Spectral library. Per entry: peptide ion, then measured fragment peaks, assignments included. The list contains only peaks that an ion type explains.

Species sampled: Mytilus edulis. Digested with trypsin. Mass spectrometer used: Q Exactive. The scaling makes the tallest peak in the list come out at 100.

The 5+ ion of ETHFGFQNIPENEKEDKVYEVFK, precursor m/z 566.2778
199.11 34 internal PE-28
227.10 25 internal PE
293.11 18 internal YE
294.18 47 y2
341.14 15 internal PEN
350.14 44 b3-18
368.15 19 b3
392.18 21 internal VYE
393.25 18 y3
497.21 30 b4-18
522.29 17 y4
554.23 89 b5-18
572.24 22 b5
585.29 100 y14^3
685.35 54 y5
691.32 15 a6
701.30 38 b6-18
719.32 41 b6
764.39 31 y12^2
784.42 41 y6
828.91 30 y13^2
847.38 23 b7
877.43 48 y14^2
877.93 67 y14^2+i
943.40 29 b8-18
944.40 19 b8-17
961.41 46 b8
1156.59 19 y9
Est. probability: 0.99

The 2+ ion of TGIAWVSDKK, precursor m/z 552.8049
84.08 22 immonium K-17
86.10 100 immonium L/I
129.10 43 y1-18
130.09 10 y1-17
131.08 9 a2
147.11 14 y1
157.13 5 internal IA-28
159.08 9 b2
159.09 6 immonium W
185.13 6 internal IA
258.12 8 internal AW
272.16 17 b3
275.21 13 y2
343.20 7 b4
477.26 11 y4
576.33 18 y5
762.41 20 y6
833.45 33 y7
Est. probability: 0.99